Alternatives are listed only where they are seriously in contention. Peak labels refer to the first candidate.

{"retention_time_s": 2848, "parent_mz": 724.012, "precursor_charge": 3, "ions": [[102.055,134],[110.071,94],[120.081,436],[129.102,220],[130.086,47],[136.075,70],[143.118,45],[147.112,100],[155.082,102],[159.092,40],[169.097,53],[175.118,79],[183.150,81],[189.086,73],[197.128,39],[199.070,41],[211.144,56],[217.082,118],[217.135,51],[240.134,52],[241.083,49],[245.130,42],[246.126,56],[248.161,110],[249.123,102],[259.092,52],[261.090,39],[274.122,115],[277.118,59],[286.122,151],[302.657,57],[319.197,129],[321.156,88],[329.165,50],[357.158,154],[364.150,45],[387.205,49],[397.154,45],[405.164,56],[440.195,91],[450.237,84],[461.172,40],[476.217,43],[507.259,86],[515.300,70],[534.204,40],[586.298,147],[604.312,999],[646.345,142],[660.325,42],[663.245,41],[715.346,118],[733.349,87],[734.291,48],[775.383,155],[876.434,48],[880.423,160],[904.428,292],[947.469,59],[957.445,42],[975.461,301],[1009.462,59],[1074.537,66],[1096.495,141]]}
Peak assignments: [(147.112, "y1 +K"), (248.161, "y2 +T"), (319.197, "y3 +A"), (450.237, "y4 +M"), (507.259, "y5 +G"), (604.312, "y6 +P"), (302.657, "y6++"), (733.349, "y7 +E"), (880.423, "y8 +F"), (1009.462, "y9 +E"), (1096.495, "y10 +S"), (515.300, "b4"), (646.345, "b5 +M"), (775.383, "b6 +E"), (904.428, "b7 +E"), (975.461, "b8 +A"), (1074.537, "b9 +V"), (129.102, "y1-H2O"), (130.086, "y1-NH3"), (245.130, "y5-H2O++"), (586.298, "y6-H2O"), (715.346, "y7-H2O"), (957.445, "b8-H2O"), (876.434, "a7"), (947.469, "a8"), (155.082, "int(PG)"), (189.086, "int(SE-CO)"), (199.070, "int(SE-H2O)"), (217.082, "int(SE)"), (241.083, "int(EE-H2O)"), (246.126, "int(LC[Carbamidomethyl]-CO)"), (249.123, "int(EF-CO)"), (259.092, "int(EE)"), (261.090, "int(ME)"), (274.122, "int(LC[Carbamidomethyl])"), (277.118, "int(EF)"), (286.122, "int(PGM)"), (357.158, "int(PGMA)"), (364.150, "int(SEF)"), (387.205, "int(LC[Carbamidomethyl]L)"), (405.164, "int(C[Carbamidomethyl]LM)"), (461.172, "int(MEEA)"), (534.204, "int(C[Carbamidomethyl]LME)"), (102.055, "immonium E"), (120.081, "immonium F")]
Candidates, best first:
#1 KLC[Carbamidomethyl]LMEEAVSEFEPGMATK (99%)
Elemental formula: C93H152N22O31S3
Calculated monoisotopic mass: 2169.0156 Da
Observed mass: 2169.014 Da

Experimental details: Sample details: run type: standard. Frag. method: HCD. The sample consists of synthetic peptides.